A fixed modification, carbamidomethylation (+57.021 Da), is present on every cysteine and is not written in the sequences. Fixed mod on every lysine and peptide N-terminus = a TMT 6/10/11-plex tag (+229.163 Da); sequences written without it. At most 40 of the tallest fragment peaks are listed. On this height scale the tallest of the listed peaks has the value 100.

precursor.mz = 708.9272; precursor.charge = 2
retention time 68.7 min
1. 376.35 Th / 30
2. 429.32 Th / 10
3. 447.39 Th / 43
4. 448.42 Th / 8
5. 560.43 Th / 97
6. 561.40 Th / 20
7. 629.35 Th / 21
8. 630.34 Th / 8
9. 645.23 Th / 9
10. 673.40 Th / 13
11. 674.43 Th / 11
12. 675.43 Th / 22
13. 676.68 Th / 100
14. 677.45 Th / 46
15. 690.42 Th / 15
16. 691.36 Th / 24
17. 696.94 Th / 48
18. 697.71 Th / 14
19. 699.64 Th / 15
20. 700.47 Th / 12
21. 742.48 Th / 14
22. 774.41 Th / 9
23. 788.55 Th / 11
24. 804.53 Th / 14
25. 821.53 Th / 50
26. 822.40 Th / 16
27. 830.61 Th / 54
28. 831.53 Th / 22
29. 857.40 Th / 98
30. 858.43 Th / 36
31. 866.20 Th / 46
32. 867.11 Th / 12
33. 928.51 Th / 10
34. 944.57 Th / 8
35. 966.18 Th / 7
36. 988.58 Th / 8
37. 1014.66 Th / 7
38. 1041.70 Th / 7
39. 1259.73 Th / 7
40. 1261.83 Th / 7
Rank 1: DQSLALSPK (50%); alternatively QDRIEGLK (10%); alternatively another sequence or form (40%)
The fragments do not clearly separate these candidates.
Observed mass: 1415.840 Da
Fragment annotation (top candidate): [(376.35, "y1"), (429.32, "y6²⁺"), (560.43, "y3 or b3"), (673.40, "b4 or y4"), (857.40, "y6 or b6"), (1041.70, "b8")]

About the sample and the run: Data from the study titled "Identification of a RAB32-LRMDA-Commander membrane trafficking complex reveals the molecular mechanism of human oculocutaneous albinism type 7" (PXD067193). Organism of origin: Homo sapiens. GFP-trap pulldowns from stably transduced cells; on-bead reduction, alkylation, trypsin digestion; TMT 10plex/TMTpro16 labelling, pooling, high-pH RP fractionation; nano-LC Orbitrap Fusion SPS-MS3 data-dependent acquisition; Proteome Discoverer quantification. Sample details: material: GFP-trap pulldown from cultured cells; treatment: GFP-trap pull-down; method: TMT 10plex, high-pH fractionated, SPS-MS3, Proteome Discoverer result file. Cleavage enzyme: trypsin. Fragmentation type: CID. Fragment tolerance: 0.5 m/z.